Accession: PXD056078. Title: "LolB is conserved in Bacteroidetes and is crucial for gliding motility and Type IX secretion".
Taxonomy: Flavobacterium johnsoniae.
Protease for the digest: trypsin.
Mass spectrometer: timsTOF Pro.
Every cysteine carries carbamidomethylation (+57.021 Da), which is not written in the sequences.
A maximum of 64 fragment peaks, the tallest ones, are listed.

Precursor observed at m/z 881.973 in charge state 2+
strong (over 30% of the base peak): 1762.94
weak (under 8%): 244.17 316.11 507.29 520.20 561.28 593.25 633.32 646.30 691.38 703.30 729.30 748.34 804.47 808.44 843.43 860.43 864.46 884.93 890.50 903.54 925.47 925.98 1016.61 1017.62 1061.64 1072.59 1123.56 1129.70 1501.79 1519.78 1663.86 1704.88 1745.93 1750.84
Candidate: FGEEGNLIVIGFKDPK
Match probability: 0.99
Modified residues: none; Calculated monoisotopic mass: 1761.9301 Da; Intensity explained: 75%; Bonds covered: 8 of 15; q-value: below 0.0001; Measured neutral mass: 1761.931 Da
Ions assigned: 244.17 (y2), 520.20 (b5), 691.38 (y6), 804.47 (y7), 808.44 (y15++), 860.43 (b8), 903.54 (y8), 1016.61 (y9), 1072.59 (b10), 1129.70 (y10), 1501.79 (b14-H2O), 1519.78 (b14), 1762.94 (precursor)